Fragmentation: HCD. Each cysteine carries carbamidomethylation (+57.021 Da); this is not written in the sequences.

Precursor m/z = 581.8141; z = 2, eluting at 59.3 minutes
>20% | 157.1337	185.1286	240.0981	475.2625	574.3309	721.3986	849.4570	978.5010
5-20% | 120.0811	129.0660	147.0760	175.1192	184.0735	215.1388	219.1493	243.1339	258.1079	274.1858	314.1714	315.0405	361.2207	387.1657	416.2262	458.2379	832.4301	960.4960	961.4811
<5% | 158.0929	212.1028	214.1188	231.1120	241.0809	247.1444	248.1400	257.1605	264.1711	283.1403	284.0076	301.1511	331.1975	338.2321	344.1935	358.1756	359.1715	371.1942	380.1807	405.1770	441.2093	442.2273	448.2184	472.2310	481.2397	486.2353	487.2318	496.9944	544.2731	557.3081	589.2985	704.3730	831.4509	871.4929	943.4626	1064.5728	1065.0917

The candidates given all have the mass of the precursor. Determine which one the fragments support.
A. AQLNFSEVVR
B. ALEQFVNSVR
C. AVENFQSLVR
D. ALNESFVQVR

Option B. Matches (b and y ions) = 2 for A, 12 for B, 2 for C and 4 for D.

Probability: 99%
What each peak is: 721.40 is y_6+, 157.13 is a_2+, 849.46 is y_7+, 475.26 is y_4+, 978.50 is y_8+, 574.33 is y_5+, 185.13 is b_2+, 240.10 is int EQ-H2O, 361.22 is y_3+, 175.12 is y_1+, 832.43 is y_7-NH3+, 387.17 is int EQF-H2O, 458.24 is y_4-NH3+, 258.11 is int EQ, 961.48 is y_8-NH3+, 416.23 is y_7-H2O++, 960.50 is y_8-H2O+, 120.08 is imm F, 314.17 is b_3+, 243.13 is int LE, 274.19 is y_2+, 219.15 is int FV-CO, 215.14 is int LE-CO, 442.23 is b_4+, 557.31 is y_5-NH3+, 704.37 is y_6-NH3+, 589.30 is b_5+, 371.19 is int LEQ, 405.18 is int EQF, 283.14 is int VNS-H2O, 247.14 is int FV, 481.24 is y_8-NH3++, 831.45 is y_7-H2O+, 158.09 is y_1-NH3+, 448.22 is int FVNS, 214.12 is int VN, 301.15 is int VNS, 344.19 is y_3-NH3+, 257.16 is y_2-NH3+